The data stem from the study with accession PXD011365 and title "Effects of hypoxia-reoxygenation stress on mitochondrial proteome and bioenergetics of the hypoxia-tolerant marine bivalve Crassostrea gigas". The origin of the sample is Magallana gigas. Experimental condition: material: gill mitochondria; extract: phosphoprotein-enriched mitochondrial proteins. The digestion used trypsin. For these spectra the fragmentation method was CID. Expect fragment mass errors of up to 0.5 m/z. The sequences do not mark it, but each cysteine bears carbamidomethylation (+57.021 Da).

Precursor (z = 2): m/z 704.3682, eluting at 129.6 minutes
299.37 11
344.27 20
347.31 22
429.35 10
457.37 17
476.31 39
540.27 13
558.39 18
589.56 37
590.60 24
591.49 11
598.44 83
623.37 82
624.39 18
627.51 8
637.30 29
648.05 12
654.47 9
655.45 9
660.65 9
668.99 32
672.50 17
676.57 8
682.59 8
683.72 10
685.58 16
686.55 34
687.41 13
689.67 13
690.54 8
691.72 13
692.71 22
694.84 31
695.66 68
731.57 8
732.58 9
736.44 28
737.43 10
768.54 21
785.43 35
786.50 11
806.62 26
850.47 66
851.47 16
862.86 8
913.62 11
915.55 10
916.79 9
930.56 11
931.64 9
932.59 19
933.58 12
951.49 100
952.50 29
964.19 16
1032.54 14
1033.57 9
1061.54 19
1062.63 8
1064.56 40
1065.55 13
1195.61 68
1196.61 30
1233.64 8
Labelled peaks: 347.31: y3; 476.31: y4; 623.37: y5; 736.44: y6; 850.47: y7; 951.49: y8; 1064.56: y9; 1195.61: y10; 598.44: y10(2+); 648.05: y11(2+); 344.27: b3; 457.37: b4; 558.39: b5; 672.50: b6; 785.43: b7; 932.59: b8; 1061.54: b9; 1233.64: b11; 654.47: b6-H2O; 655.45: b6-NH3; 768.54: b7-NH3; 915.55: b8-NH3; 429.35: a4; 695.66: precursor-H2O(2+); 624.39: y5 M+1; 737.43: y6 M+1; 786.50: b7 M+1; 851.47: y7 M+1; 933.58: b8 M+1; 952.50: y8 M+1; 1062.63: b9 M+1; 1065.55: y9 M+1; 1196.61: y10 M+1
ID: IVMLTNLFEGDR, probability 99%
Mods: none
Chemical formula: C62H102N16O19S
Mass error: -0.7 ppm
Bond coverage: 10 of 11
Protein match: protein-tyrosine-phosphatase (CGI_10001559, K1PLY9)
Protein positions: 153-164
Protein's organism: Magallana gigas
Observed mass: 1406.722 Da